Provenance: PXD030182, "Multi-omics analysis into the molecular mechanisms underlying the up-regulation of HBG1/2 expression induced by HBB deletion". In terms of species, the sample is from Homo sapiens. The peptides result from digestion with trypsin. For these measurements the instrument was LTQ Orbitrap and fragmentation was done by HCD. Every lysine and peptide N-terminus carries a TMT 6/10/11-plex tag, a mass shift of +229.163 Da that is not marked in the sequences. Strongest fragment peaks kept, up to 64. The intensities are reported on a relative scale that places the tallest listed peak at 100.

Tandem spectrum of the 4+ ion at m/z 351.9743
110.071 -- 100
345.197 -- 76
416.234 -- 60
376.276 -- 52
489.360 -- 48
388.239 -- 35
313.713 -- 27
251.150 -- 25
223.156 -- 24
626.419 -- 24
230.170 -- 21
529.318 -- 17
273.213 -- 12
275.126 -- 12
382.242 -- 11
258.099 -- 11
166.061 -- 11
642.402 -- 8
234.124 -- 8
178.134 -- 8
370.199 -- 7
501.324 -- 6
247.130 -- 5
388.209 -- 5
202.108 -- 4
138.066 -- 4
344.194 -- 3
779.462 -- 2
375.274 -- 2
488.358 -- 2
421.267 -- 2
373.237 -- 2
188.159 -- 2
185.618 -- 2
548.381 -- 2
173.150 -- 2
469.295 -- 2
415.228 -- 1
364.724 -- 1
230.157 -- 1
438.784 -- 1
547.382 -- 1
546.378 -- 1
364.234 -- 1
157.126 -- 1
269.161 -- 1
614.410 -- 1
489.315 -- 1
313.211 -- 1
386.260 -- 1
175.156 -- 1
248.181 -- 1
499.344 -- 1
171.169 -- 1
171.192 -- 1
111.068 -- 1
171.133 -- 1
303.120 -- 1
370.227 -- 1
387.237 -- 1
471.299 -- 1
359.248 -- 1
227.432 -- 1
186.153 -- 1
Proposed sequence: DALLHHIK
Certainty: 0.99
Also possible: none in contention
Modified residues: only the fixed ones
Error: +1.9 ppm
Backbone bonds with an ion: 7 of 7
Organism: Homo sapiens
Observed mass: 1403.868 Da
Peak labels: imm(H) = 110.071 | int LH-28 = 223.156 | tag ion = 230.170 | int HH-28 = 247.130 | int LH = 251.150 | int HH = 275.126 | y3^2+ = 313.713 | b1 = 345.197 | y1-17 = 359.248 | int LLH = 364.234 | y1 = 376.276 | y4^2+ = 382.242 | int LHH = 388.209 | a2 = 388.239 | b2 = 416.234 | y5^2+ = 438.784 | y2 = 489.360 | a3 = 501.324 | b3 = 529.318 | a4 = 614.410 | y3 = 626.419 | b4 = 642.402 | b5 = 779.462